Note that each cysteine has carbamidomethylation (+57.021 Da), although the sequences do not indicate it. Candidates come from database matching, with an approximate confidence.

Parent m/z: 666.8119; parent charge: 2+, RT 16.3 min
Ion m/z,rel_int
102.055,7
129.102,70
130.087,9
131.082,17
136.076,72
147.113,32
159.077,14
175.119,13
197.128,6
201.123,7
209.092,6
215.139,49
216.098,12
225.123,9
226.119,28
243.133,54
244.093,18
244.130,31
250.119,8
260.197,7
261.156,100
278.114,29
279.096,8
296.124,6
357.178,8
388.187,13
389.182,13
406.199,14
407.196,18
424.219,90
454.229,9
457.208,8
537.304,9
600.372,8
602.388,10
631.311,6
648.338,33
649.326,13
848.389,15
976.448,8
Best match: NELQSSQDQQR - 90%
Modifications: none
Molecular formula: C51H85N19O23
Calculated mass: 1331.6066 Da
Error: +2.0 ppm
Backbone bonds with an ion: 4 of 10
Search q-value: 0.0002
Protein match: Laminin-like protein lam-2 (lam-2, Q18823)
Protein's organism: Caenorhabditis elegans
Order not shown by the fragments: N1-E2, S5-Q10
Fragment annotation:
ion	m/z
y1	175.119
y7	848.389
y8	976.448
b2	244.093
b3	357.178
a2	216.098
immonium E	102.055

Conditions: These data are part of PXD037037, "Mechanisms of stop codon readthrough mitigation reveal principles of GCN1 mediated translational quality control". Organisms in this study: Caenorhabditis elegans and Homo sapiens. The sample was digested using trypsin. Data were collected with HCD fragmentation on Q Exactive HF.